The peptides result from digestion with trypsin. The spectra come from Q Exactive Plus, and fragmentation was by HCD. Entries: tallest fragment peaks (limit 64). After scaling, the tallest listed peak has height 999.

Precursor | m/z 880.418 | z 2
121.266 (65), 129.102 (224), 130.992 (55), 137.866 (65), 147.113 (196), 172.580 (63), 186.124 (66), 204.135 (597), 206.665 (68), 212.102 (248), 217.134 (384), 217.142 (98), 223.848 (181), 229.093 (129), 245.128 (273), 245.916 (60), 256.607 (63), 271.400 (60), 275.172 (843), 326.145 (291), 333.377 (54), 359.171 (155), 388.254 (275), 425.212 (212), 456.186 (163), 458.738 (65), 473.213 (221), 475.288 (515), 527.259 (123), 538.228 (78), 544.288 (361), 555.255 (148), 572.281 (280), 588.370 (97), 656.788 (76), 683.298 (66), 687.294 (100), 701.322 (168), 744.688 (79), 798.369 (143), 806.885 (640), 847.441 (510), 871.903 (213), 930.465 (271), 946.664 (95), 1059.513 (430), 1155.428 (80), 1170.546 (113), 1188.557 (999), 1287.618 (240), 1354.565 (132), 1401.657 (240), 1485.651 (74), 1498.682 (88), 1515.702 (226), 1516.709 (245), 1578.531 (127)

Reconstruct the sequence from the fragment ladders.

The uncharged mass of the precursor at m/z 880.418 (2+) is 1758.821 Da.

With water plus a proton (19.018) as the starting point, the y ladder from the C-terminus reads:
y1 147.113: +128.095 = K
y2 204.135: +57.022 = G
y3 275.172: +71.037 = A
y4 388.254: +113.082 = L/I
y5 475.288: +87.034 = S
y6 588.370: +113.082 = L/I
y8 930.465: +342.095 = perhaps C(+125.05) + N (order unknown)
y9 1059.513: +129.048 = E
y10 1188.557: +129.044 = E
y11 1287.618: +99.061 = V
y12 1401.657: +114.039 = N
y13 1515.702: +114.045 = N
Taking the last y ion from MH+ leaves 244.13 = perhaps F + P, or L/I + M (order unknown)

b ladder, starting at 1.007 for a proton, read from the N-terminus:
b2 245.128: +244.121 = perhaps F + P, or L/I + M (order unknown)
b3 359.171: +114.043 = N
b4 473.213: +114.042 = N
b5 572.281: +99.068 = V
b6 701.322: +129.041 = E
b? 1485.651: +784.329 = a stretch of undetermined residues
The whole peptide (MH+ - H2O) lies 256.17 above the last b ion, matching perhaps K + Q (order unknown)

The steps fix {244.121}NNVEE{342.095}LSLAGK, where a mass stands for residues that they leave open. L stands for leucine or isoleucine, which have the same mass.

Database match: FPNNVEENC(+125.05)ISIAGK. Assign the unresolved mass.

244.121 = FP (calculated 244.121)
342.095 = NC(+125.05) (calculated 342.100)
Its calculated mass is 1758.825 Da, and the precursor gives 1758.821.

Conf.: secure
Fragment ions: y1-H2O 129.102; y1 147.113; y2-H2O 186.124; y2 204.135; int. PN 212.102; a2 217.134; int. NN 229.093; b2 245.128; y3 275.172; int. PNN 326.145; b3 359.171; y4 388.254; int. PNNV 425.212; b4-NH3 456.186; b4 473.213; y5 475.288; a5 544.288; b5-NH3 555.255; b5 572.281; y6 588.370; int. PNNVEE 683.298; b6 701.322; y14-NH3^2 798.369; y14^2 806.885; parent-NH3^2 871.903; y8 930.465; y9 1059.513; b9-NH3 1155.428; y10-H2O 1170.546; y10 1188.557; y11 1287.618; b11-H2O 1354.565; y12 1401.657; b12 1485.651; y13-NH3 1498.682; y13 1515.702; y13 isotope 1516.709